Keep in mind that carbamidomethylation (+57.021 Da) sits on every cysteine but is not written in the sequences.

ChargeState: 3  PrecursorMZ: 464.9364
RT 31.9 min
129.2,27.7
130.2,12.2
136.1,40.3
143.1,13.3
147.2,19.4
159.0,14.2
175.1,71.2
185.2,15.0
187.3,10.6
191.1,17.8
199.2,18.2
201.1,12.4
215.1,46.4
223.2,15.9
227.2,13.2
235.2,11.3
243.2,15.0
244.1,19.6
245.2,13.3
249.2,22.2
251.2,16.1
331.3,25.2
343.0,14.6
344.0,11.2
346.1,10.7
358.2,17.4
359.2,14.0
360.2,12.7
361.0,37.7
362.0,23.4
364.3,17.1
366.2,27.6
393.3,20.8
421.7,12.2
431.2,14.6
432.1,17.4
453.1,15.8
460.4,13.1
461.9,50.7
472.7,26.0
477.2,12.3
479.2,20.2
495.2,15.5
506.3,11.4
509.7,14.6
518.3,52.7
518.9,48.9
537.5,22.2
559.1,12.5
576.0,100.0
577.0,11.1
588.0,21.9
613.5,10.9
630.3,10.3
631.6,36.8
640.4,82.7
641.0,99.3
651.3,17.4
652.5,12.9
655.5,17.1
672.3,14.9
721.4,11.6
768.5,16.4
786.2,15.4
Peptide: IEDIHLLVERR, 99%
Mods: none; Elemental formula: C61H105N19O18; Theoretical neutral mass: 1391.7885 Da; Share of listed intensity explained: 37%; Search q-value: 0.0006; From protein: Autotaxin (ENPP2, Q13822); Position in protein: 441-451; Protein's organism: Homo sapiens; Order taken from the database: L7-V8
Marked peaks: 175.1 = y1; 215.1 = a2; 243.2 = b2; 331.3 = y2; 358.2 = b3; 361.0 = b6++; 393.3 = y6++; 460.4 = y3; 461.9 = y7++; 518.3 = y8++; 576.0 = y9++; 640.4 = y10++; 672.3 = y5; 721.4 = b6

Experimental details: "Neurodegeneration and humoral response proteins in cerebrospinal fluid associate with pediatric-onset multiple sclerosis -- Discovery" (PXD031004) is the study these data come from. Sample origin: Homo sapiens. Sample details: material: cerebrospinal fluid; time: first demyelinating attack. Protein digestion was performed with trypsin. Measurements were performed with Orbitrap Fusion as the instrument. The fragment scans are low resolution (about ±0.5 m/z).